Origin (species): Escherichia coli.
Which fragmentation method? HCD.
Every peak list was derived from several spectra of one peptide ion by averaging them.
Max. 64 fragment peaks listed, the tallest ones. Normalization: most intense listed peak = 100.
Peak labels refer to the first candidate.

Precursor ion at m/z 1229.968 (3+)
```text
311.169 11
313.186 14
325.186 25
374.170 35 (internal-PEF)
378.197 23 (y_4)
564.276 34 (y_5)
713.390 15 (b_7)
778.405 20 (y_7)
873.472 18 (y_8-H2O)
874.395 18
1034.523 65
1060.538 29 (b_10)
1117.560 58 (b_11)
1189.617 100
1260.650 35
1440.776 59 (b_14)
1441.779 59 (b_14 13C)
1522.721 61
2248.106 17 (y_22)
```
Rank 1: KASQNAIEAFGPLLPEFLGGSADLAPSN(deam)LTLWSGSK (0.50) / KASQN(deam)AIEAFGPLLPEFLGGSADLAPSNLTLWSGSK (0.10)
Positional isomers that this scan does not fully resolve.